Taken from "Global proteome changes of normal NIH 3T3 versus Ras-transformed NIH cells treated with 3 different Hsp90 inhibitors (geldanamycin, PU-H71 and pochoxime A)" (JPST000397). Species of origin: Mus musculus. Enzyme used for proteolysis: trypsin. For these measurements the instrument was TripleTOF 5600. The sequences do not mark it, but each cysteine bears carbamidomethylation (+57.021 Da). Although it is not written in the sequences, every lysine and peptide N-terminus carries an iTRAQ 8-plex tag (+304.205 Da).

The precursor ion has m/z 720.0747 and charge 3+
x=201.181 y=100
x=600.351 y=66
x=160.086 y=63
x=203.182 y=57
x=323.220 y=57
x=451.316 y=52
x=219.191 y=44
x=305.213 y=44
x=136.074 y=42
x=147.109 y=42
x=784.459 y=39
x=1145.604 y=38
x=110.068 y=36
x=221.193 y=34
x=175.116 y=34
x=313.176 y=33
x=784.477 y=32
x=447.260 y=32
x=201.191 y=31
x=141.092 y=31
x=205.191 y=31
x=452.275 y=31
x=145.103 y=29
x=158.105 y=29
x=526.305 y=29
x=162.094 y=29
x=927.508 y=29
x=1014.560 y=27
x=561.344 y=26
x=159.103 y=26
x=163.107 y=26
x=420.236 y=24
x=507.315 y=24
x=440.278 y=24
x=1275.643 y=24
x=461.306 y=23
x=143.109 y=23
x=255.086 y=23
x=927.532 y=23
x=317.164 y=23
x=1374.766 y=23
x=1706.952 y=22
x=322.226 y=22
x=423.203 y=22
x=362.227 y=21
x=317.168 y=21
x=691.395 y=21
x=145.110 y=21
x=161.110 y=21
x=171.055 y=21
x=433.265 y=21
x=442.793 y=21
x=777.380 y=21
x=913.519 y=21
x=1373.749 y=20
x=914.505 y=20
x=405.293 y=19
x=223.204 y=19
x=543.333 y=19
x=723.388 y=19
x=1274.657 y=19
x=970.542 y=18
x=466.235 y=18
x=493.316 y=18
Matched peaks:
175.116 → y1 +R
543.333 → y5
600.351 → y6 +G
784.459 → y8 +AL
913.519 → y9 +E
1014.560 → y10 +T
1145.604 → y11 +M
1274.657 → y12 +E
1706.952 → y13 +K
452.275 → b1 +F
442.793 → b2(2+) +K
507.315 → b3(2+) +E
1374.766 → b6 +MTE
723.388 → b7(2+) +A
526.305 → y5-17
927.508 → b12-17(2+)
305.213 → intact tag
Proposed sequence: FKEMTEALGPGTIR, 99%
Modifications: only the fixed ones; Chemical formula: C82[13C]14H160N24[15N]2O27S; Explained intensity: 26%; Cleavages seen: 10 of 13; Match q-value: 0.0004; Species: Mus musculus